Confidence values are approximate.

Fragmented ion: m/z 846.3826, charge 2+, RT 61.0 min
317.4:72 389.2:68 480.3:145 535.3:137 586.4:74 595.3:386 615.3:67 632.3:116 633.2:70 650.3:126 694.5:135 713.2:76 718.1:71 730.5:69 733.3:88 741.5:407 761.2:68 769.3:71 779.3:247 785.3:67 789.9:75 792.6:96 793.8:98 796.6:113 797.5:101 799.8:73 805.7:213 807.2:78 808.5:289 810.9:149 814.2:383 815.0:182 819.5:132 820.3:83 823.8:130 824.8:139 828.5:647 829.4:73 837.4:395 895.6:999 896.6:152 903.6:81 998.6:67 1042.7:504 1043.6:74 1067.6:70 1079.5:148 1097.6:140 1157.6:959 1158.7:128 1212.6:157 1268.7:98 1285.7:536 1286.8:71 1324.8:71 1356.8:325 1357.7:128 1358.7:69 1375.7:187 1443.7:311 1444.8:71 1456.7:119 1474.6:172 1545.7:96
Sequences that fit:
1) M(+15.99)TSAQDFSNVDYVAK [very strong, 99%]
Elemental formula: C72H110N18O27S
Matched intensity: 65%
Bond coverage: 13 of 14
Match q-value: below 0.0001
Organism: Staphylococcus aureus
Order taken from the database: M1-T2
Peaks accounted for: {"317.4": "y3", "480.3": "y4", "595.3": "y5", "694.5": "y6", "808.5": "y7", "895.6": "y8", "1042.7": "y9", "1157.6": "y10", "1285.7": "y11", "1356.8": "y12", "1443.7": "y13", "535.3": "b5", "650.3": "b6", "998.6": "b9", "1097.6": "b10", "1212.6": "b11", "1375.7": "b12", "1474.6": "b13", "1545.7": "b14", "1268.7": "y11-17", "389.2": "b4-18", "632.3": "b6-18", "779.3": "b7-18", "1079.5": "b10-18", "1456.7": "b13-18", "769.3": "a7", "837.4": "prec-18^2+", "896.6": "y8 iso1", "1043.6": "y9 iso1", "1158.7": "y10 iso1", "1286.8": "y11 iso1", "1357.7": "y12 iso1", "1444.8": "y13 iso1"}

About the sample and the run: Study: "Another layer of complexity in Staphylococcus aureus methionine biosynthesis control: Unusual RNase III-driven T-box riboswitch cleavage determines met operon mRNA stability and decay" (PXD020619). This sample is of Staphylococcus aureus subsp. aureus str. Newman origin. Sample conditions: strain: Newman; material: cells; medium: chemically defined medium without methionine; treatment: methionine addition after methionine deprivation; dose: 10 mM methionine; time: 60 min after methionine addition; method: Orbitrap Elite, label-free. The digesting enzyme was trypsin. Note that fragmentation was by CID. Expect fragment mass errors of up to 0.5 m/z.